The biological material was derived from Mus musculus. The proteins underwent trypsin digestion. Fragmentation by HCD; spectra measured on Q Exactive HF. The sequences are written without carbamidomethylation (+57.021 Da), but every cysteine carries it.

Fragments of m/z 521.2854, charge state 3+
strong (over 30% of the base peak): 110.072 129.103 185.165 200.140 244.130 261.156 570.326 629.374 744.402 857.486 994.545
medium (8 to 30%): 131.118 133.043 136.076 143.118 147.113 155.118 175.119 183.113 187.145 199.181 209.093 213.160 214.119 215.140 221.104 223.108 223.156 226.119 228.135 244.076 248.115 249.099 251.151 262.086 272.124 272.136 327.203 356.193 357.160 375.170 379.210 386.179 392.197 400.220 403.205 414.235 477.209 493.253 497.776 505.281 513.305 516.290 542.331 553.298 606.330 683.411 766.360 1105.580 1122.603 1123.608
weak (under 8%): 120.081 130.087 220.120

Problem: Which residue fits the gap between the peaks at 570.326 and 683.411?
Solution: The difference is 113.085, which corresponds to leucine or isoleucine (L/I), residue mass 113.084.

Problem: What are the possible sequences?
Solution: GLKDGVILCTLMNK - 0.90

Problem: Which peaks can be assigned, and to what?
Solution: 147.113 -> y1, 261.156 -> y2, 392.197 -> y3, 505.281 -> y4, 606.330 -> y5, 766.360 -> y6, 414.235 -> b4, 570.326 -> b6, 683.411 -> b7, 129.103 -> y1-18, 130.087 -> y1-17, 244.130 -> y2-17, 375.170 -> y3-17, 744.402 -> y13-17^2+, 553.298 -> b6-17, 143.118 -> a2, 542.331 -> a6, 272.124 -> int DGV, 400.220 -> int KDGV, 133.043 -> Imm-C(cam)

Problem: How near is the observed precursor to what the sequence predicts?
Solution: By calculation the m/z is 521.2862, which means an error of -1.5 ppm.

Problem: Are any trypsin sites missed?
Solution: 1; cleavage was missed after K3.

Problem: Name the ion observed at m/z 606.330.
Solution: The identity of the m/z 606.330 peak is y5: the last 5 residues (TLMNK), charge 1+.

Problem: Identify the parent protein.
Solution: Calponin-2 (Cnn2, Q08093), residues 53 to 66.